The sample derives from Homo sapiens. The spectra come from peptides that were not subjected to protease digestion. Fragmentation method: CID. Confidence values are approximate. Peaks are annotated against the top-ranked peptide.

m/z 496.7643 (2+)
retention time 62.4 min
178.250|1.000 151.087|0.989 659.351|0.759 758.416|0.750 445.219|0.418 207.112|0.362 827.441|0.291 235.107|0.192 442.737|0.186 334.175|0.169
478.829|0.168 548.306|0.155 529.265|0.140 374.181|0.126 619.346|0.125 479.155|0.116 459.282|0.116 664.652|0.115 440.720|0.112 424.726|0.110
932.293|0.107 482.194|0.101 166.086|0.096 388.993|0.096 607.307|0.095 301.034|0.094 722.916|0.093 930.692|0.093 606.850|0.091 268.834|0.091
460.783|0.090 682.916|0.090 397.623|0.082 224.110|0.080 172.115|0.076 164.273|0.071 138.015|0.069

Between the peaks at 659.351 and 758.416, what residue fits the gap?
The gap amounts to 99.065; the matching residue is valine (V) at residue mass 99.068.

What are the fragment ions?
166.086  y1 +F
374.181  y3 +AH
445.219  y4 +A
659.351  y6 +TL
758.416  y7 +V
235.107  b2 +AY
334.175  b3 +V
548.306  b5 +TL
619.346  b6 +A
827.441  b8 +AH
207.112  a2

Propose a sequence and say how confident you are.
AYVTLAAHF (confident, 99%)

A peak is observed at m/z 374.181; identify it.
At m/z 374.181 the ion is y3, which denotes the last 3 residues (AHF), charge 1+.

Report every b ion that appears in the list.
b2, b3, b5, b6 and b8.

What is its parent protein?
E3 SUMO-protein ligase ZBED1 (ZBED1, O96006), residues 209 to 217.